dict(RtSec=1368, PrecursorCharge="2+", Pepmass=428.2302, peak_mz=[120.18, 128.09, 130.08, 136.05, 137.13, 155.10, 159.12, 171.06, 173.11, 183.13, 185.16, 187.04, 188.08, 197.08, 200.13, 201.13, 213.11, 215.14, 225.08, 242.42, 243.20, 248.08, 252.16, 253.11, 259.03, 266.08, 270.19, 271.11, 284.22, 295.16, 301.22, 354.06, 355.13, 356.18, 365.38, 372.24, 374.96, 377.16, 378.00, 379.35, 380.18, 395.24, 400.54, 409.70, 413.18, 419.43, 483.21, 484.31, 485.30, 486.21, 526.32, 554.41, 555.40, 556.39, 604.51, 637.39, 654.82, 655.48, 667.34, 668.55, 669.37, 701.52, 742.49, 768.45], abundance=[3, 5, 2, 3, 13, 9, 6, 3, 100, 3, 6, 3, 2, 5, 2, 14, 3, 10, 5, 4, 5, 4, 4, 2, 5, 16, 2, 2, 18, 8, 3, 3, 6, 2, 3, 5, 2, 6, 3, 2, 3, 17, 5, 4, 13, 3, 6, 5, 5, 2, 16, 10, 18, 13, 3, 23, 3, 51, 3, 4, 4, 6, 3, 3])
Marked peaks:
mz,ion
155.10,y(1)+
284.22,y(2)+
413.18,y(3)+
526.32,y(4)+
655.48,y(5)+
768.45,y(6)+
201.13,b(2)+
137.13,y(1)-H2O+
266.08,y(2)-H2O+
395.24,y(3)-H2O+
637.39,y(5)-H2O+
183.13,b(2)-H2O+
554.41,b(5)-H2O+
173.11,a(2)+
Likeliest peptide: SLEIEEK[Label:13C(6)15N(2)], probability 99%
PTMs: a heavy SILAC label on K7
Molecular formula: C30[13C]6H62N6[15N]2O15
Monoisotopic mass: 854.4477 Da
Precursor mass error: -2.1 ppm
Matched intensity: 58%
Cleavages seen: 6 of 6
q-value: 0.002
Precursor neutral mass: 854.446 Da

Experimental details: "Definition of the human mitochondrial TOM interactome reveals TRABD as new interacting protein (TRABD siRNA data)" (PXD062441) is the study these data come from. organism=Homo sapiens. The study maps the human mitochondrial TOM complex interactome and identifies TRABD as a new interactor. In this dataset, HEK293 cells were treated with TRABD siRNA or non-targeting siRNA, SILAC labelled, and lysates were mixed to measure the effect of TRABD knockdown on the cellular proteome, in four biological replicates with a label switch. The proteins were cleaved with trypsin. MS instrument: Orbitrap Ascend | fragmentation: HCD. Fragment m/z values are accurate only to about 0.5.